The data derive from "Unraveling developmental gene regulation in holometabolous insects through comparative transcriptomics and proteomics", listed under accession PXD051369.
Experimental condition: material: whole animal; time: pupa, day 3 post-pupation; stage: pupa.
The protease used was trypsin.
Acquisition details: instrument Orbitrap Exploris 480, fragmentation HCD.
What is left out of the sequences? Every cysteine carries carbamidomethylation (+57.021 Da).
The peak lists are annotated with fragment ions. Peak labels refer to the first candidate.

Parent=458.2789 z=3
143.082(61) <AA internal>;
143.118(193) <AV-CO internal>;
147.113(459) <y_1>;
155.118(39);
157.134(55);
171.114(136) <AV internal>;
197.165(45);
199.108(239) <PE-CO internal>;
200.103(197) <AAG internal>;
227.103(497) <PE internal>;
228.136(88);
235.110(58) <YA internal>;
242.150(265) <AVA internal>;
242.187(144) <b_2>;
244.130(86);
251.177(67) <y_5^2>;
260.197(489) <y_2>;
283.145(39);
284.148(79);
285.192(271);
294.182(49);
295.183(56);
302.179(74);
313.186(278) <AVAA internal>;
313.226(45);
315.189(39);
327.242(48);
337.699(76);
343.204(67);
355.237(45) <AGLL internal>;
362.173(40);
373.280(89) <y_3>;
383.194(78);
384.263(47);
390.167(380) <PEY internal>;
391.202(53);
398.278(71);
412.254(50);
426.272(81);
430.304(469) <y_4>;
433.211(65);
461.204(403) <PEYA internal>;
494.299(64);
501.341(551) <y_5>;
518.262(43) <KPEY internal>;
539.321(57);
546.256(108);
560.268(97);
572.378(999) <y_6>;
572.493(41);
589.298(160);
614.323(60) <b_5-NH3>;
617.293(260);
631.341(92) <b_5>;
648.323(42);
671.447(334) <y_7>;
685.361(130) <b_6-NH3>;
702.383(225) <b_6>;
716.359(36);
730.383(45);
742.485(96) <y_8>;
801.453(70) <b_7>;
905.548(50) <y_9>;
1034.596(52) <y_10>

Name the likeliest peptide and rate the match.
1. LKPEYAVAAGLLK | near certain, 99%

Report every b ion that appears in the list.
b2, b5, b6 and b7.

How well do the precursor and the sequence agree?
That is an error of +1.7 ppm, since the calculated m/z is 458.2781.